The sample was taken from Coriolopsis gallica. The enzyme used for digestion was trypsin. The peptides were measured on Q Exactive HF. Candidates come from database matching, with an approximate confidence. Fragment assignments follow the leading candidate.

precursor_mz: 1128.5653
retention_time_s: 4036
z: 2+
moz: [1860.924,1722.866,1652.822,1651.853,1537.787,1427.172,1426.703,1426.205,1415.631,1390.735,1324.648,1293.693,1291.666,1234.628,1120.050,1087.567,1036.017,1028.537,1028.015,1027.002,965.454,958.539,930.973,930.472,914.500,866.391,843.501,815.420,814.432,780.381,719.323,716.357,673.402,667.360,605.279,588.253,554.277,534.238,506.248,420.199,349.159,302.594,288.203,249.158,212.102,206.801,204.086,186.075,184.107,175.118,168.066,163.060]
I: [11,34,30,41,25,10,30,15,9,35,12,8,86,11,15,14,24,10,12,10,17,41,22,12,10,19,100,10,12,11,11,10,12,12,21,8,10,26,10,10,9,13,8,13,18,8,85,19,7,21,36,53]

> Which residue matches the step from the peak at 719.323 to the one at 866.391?
The observed gap, 147.068, agrees with the residue mass of phenylalanine (F), 147.068.

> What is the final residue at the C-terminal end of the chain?
R = arginine.

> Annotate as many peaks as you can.
175.118: y1 +R, 288.203: y2 +L, 673.402: y6, 843.501: y8 +GI, 958.539: y9 +N[Deamidated], 1087.567: y10 +E, 1234.628: y11 +F, 1291.666: y12 +G, 1390.735: y13 +V, 1537.787: y14 +F, 1651.853: y15 +N, 1722.866: y16 +A, 930.472: y17^2 +H, 1036.017: y19^2 +PN, 534.238: b5, 605.279: b6 +A, 719.323: b7 +N, 866.391: b8 +F, 965.454: b9 +V, 1027.002: y19-H2O^2, 588.253: b6-NH3, 506.248: a5, 1120.050: precursor-NH3^2, 184.107: internal NP-CO, 212.102: internal NP, 349.159: internal PNH, 420.199: internal PNHA, 930.973: y17^2 isotope

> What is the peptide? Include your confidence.
ANPNHANFVGFEN[Deamidated]GINSAILR
Conf.: 99%

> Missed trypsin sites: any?
It has none.

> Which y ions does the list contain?
y1, y2, y6, y8, y9, y10, y11, y12, y13, y14, y15, y16, y17 and y19.

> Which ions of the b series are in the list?
b5, b6, b7, b8 and b9.